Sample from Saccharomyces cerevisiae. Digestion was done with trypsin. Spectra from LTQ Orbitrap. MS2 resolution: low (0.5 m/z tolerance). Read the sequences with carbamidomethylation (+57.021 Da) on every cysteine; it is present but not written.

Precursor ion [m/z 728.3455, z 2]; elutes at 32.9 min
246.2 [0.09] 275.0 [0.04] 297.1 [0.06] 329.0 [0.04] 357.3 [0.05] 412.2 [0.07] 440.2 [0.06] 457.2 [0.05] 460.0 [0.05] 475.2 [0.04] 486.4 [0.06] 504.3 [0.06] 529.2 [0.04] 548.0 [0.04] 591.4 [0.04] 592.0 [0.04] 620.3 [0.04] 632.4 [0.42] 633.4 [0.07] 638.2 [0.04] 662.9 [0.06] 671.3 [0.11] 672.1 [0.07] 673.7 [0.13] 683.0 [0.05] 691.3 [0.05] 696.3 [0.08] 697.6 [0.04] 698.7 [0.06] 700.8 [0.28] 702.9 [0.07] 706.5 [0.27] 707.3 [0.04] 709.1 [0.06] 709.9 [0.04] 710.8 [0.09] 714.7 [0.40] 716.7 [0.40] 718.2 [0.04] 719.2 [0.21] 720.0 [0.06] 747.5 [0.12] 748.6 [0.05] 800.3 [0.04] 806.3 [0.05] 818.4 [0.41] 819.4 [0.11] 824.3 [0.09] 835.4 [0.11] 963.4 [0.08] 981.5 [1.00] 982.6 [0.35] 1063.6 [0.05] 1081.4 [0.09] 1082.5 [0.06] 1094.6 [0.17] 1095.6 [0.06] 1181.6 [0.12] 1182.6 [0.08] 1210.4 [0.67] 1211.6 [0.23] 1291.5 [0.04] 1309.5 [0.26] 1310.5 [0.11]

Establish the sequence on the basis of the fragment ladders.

Neutral mass 1454.676 Da (precursor m/z 728.3455, 2+).

y-ion series, C-terminus onward, starting at 19.018 (water plus a proton):
y2 246.2: +227.2 = possibly A + R, or K/Q + V, or L/I + N (order not shown)
y4 504.3: +258.1 = possibly E + E
y5 632.4: +128.1 = K/Q
y6 747.5: +115.1 = D
y7 818.4: +70.9 = A
y8 981.5: +163.1 = Y
y9 1094.6: +113.1 = L/I
y10 1181.6: +87.0 = S
Beyond the last y ion, up to the whole peptide (MH+): 274.1 = possibly C(+57.02) + N, or H + H (order not shown)

b series, read from the N-terminus, beginning at a proton (1.007):
b? 275.0: +274.0 = possibly C(+57.02) + N, or H + H (order not shown)
b? 475.2: +200.2 = possibly A + E, or L/I + S, or T + V (order not shown)
b? 638.2: +163.0 = Y
b? 824.3: +186.1 = possibly W, or A + D, or E + G, or S + V (order not shown)
b? 1081.4: +257.1 = possibly A + W, or C(+57.02) + P, or E + K/Q, or R + T (order not shown)
b? 1210.4: +129.0 = E
b? 1309.5: +99.1 = V
From the last b ion up to MH+ less water: 128.2 = K/Q

From b 1081.4, y 504.3 and the neutral mass: 129.0 = E

Reading, N- to C-terminus: <274.0>SLYAD(K/Q)EEV(K/Q) (unresolved stretches are given as masses). I and L are not distinguished.

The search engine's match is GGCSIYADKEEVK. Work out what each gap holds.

The gap of 274.0 is GGC[Carbamidomethyl], calculated 274.074.
The whole peptide comes to 1454.671 Da, against 1454.676 measured.

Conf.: near certain
Fragment matches: [(246.2, "y2"), (504.3, "y4"), (632.4, "y5"), (747.5, "y6"), (818.4, "y7"), (981.5, "y8"), (1094.6, "y9"), (1181.6, "y10"), (591.4, "y10²⁺"), (671.3, "y11²⁺"), (275.0, "b3"), (475.2, "b5"), (638.2, "b6"), (824.3, "b8"), (1081.4, "b10"), (1210.4, "b11"), (1309.5, "b12"), (800.3, "y7-H2O"), (963.4, "y8-H2O"), (457.2, "b5-H2O"), (620.3, "b6-H2O"), (691.3, "b7-H2O"), (806.3, "b8-H2O"), (1063.6, "b10-H2O"), (1291.5, "b12-H2O"), (719.2, "precursor-H2O²⁺"), (633.4, "y5 isotope"), (748.6, "y6 isotope"), (819.4, "y7 isotope"), (982.6, "y8 isotope"), (1082.5, "b10 isotope"), (1095.6, "y9 isotope"), (1211.6, "b11 isotope"), (1310.5, "b12 isotope")]